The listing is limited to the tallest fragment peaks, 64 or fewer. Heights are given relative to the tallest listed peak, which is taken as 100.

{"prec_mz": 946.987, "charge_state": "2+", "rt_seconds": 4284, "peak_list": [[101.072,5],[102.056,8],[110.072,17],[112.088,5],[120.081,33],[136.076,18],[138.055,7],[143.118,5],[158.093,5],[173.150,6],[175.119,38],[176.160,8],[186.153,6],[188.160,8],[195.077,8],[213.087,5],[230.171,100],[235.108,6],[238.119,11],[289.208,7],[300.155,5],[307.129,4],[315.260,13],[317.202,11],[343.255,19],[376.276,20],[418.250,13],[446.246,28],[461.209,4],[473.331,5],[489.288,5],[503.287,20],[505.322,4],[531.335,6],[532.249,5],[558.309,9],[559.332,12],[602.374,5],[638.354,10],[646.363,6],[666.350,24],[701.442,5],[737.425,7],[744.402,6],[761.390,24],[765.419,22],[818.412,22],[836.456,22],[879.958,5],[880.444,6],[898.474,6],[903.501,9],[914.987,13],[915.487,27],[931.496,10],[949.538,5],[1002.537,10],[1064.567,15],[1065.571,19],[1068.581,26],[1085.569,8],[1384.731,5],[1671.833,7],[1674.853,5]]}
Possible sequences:
  [TMT6plex]-SELSDGIAM[Oxidation]LVAGNDR (almost certain, 99%)
Matched intensity: 50%
Cleavages seen: 12 of 15
Protein match: Tripartite motif-containing protein 54 (Trim54, Q9ERP3)
Taxon: Mus musculus
Neutral mass: 1891.959 Da
Residues whose order the peaks leave open: L10-V11, G13-D15
Peak annotations: 102.056 imm. E, 112.088 imm. R-NH3, 158.093 y1-NH3+, 175.119 y1+, 230.171 intact tag, 289.208 a1+, 317.202 b1+, 418.250 a2+, 446.246 b2+, 461.209 y4+, 531.335 a3+, 532.249 y5+, 559.332 b3+, 646.363 b4+, 744.402 y7+, 761.390 b5+, 818.412 b6+, 898.474 y9-CH4SO+, 903.501 a7+, 914.987 parent-CH4SO++, 915.487 parent-CH4SO++ 13C, 931.496 b7+, 1002.537 b8+, 1068.581 y11-CH4SO+, 1085.569 b9-CH4SO+

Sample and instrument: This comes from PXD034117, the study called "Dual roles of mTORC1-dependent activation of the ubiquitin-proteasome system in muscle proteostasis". Sample source (organism): Mus musculus. Sample conditions: material: skeletal muscle. Enzyme: trypsin. The instrument used was Q Exactive HF.